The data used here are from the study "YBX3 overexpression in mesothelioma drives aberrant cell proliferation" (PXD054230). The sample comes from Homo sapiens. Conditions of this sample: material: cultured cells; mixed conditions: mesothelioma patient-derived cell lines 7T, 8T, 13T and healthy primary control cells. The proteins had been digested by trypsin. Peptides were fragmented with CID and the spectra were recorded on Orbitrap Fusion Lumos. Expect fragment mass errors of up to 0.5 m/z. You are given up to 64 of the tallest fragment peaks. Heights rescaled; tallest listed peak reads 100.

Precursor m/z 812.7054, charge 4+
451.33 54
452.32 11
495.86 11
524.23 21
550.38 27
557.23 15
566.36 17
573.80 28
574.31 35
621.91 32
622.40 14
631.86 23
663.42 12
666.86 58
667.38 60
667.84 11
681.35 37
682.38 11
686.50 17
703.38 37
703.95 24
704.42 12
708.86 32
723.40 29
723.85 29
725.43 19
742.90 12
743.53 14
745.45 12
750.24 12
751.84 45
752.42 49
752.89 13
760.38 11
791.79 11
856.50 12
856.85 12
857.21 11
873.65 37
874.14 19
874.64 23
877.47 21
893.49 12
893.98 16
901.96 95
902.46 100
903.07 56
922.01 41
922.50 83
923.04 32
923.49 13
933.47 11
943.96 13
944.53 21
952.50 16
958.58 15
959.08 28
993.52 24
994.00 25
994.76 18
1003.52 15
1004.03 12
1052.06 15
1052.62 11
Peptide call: (tmtpro)-GTDLWLGVDALGLNIYEK(tmtpro)DDK(tmtpro)
Assignment confidence: very high, 99%
Modifications: a TMTpro tag on the N-terminus, a TMTpro tag on K18 and a TMTpro tag on K21
Calculated monoisotopic mass: 3246.7958 Da
Explained intensity: 39%
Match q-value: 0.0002
From protein: Ezrin (EZR, P15311)
Protein's organism: Homo sapiens
Neutral mass: 3246.792 Da
Explained peaks:
ion	m/z
y_10++	902.46
b_15++	922.50
b_10++	666.86
y_1	451.33
b_12++	751.84
y_6++	703.38
y_9++	873.65
y_3	681.35
y_5++	621.91
b_11++	723.40
a_3	550.38
y_12++	994.00
b_5	877.47
y_2	566.36
b_16++	1003.52
y_11++	958.58
y_3 isotope	682.38
y_1 isotope	452.32